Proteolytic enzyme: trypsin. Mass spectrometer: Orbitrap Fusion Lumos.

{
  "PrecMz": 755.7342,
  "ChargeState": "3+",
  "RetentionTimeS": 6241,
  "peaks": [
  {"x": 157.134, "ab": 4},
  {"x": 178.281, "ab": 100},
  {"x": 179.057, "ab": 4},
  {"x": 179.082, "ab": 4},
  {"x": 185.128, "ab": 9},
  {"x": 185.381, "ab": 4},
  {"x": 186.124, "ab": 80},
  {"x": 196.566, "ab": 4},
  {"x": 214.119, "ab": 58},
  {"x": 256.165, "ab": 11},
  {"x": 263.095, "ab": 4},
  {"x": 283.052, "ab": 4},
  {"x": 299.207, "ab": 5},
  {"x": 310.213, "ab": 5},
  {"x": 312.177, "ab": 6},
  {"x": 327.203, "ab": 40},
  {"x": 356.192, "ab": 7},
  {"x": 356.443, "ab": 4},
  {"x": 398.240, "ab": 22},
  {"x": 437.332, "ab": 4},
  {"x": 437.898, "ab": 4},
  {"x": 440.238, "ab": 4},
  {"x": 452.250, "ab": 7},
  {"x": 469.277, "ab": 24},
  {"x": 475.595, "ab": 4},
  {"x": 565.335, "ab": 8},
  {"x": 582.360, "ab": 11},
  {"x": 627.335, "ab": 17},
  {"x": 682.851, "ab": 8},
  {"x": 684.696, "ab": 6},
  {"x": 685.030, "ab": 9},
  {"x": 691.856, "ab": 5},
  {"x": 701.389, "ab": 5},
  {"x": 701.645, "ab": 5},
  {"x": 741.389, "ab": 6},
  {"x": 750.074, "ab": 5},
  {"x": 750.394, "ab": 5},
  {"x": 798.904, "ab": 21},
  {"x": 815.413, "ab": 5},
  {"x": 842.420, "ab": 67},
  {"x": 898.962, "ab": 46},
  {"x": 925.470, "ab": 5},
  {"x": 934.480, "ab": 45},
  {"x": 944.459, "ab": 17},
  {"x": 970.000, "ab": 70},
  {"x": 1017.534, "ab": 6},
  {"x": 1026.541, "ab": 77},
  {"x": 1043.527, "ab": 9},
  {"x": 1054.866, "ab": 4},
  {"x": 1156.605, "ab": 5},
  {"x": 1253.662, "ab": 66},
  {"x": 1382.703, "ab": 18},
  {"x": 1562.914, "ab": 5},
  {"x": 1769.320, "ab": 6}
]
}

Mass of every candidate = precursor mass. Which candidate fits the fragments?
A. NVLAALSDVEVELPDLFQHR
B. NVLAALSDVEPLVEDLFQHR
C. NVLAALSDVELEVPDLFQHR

NVLAALSDVEPLVEDLFQHR, listed as B.

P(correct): 99%
Labelled peaks:
312.177 y2
440.238 y3
815.413 y6
944.459 y7
1043.527 y8
1156.605 y9
1253.662 y10
627.335 y10++
1382.703 y11
691.856 y11++
741.389 y12++
798.904 y13++
842.420 y14++
898.962 y15++
934.480 y16++
970.000 y17++
1026.541 y18++
684.696 y18+++
214.119 b2
327.203 b3
398.240 b4
469.277 b5
582.360 b6
682.851 y11-H2O++
925.470 y16-H2O++
1017.534 y18-H2O++
452.250 b5-NH3
565.335 b6-NH3
186.124 a2
299.207 a3
157.134 int LA-CO
185.128 int LA
256.165 int LAA
310.213 int PLV
685.030 y18+++ iso1